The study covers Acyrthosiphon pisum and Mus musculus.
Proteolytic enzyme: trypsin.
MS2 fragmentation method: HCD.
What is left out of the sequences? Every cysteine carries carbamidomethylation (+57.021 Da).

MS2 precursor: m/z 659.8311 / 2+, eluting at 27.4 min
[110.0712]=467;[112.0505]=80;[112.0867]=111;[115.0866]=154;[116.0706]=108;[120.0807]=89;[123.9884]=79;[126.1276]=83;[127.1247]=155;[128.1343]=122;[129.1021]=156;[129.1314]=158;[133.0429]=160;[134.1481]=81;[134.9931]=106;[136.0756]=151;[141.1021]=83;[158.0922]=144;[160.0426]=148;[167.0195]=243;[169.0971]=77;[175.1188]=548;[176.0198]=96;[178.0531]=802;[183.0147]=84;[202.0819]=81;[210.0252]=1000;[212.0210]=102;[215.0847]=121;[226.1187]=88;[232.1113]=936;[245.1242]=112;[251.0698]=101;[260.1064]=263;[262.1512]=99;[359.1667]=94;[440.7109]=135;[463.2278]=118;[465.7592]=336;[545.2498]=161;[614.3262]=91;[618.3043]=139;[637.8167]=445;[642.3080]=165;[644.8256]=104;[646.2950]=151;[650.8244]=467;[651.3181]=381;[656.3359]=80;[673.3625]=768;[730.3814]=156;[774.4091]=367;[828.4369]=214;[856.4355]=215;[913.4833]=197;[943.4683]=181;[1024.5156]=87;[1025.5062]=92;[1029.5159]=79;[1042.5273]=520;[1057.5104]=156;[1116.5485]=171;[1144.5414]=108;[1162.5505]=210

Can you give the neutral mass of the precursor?
That works out to 1317.648 Da: (m/z − 1.00728) × 2.

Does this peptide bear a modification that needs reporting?
No, nothing to report.

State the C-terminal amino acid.
R, arginine.

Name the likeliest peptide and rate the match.
CVERTPLSNSR (confidence 0.99)

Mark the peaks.
112.09 -> Imm-R-NH3, 133.04 -> a1, 158.09 -> y1-NH3, 175.12 -> y1, 202.08 -> internal-SN, 232.11 -> a2, 245.12 -> y2-NH3, 260.11 -> b2, 262.15 -> y2, 359.17 -> y3-NH3, 463.23 -> y4, 465.76 -> y8^2, 545.25 -> b4, 618.30 -> a5, 646.30 -> b5, 650.82 -> parent-H2O^2, 651.32 -> parent-NH3^2, 656.34 -> y6-NH3, 673.36 -> y6, 774.41 -> y7, 828.44 -> a7, 856.44 -> b7, 913.48 -> y8-NH3, 943.47 -> b8, 1029.52 -> a9, 1042.53 -> y9-NH3, 1057.51 -> b9, 1116.55 -> a10, 1144.54 -> b10

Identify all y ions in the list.
y1, y2, y4, y6, y7 and y8.